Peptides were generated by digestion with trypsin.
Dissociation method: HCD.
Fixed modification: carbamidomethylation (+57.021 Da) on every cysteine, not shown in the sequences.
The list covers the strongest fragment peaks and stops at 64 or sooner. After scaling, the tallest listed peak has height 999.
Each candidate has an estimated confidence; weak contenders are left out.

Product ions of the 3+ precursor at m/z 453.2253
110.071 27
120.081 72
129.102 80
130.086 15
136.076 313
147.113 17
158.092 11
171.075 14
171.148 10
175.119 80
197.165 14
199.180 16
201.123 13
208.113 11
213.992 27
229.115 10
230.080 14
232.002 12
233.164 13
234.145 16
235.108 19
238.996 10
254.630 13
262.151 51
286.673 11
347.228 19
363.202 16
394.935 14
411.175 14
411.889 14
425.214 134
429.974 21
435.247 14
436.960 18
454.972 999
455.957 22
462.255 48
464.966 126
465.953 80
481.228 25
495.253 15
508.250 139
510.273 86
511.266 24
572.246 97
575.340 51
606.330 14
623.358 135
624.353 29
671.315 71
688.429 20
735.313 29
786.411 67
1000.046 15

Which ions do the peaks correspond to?
175.12 → y1 +R
262.15 → y2 +S
425.21 → y3 +Y
572.25 → y4 +M[Oxidation]
735.31 → y5 +Y
363.20 → b3 +KAY
510.27 → b4 +F
623.36 → b5 +L
786.41 → b6 +Y
158.09 → y1-NH3
508.25 → y4-CH4SO
671.32 → y5-CH4SO
606.33 → b5-NH3
120.08 → F immonium
136.08 → Y immonium

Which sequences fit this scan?
KAYFLYM[Oxidation]YSR
Confidence: confident

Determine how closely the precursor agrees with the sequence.
The calculated m/z comes out at 453.2252, for an error of +0.3 ppm.

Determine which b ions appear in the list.
b3, b4, b5 and b6.

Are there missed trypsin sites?
The chain stayed uncut after K1, which makes 1.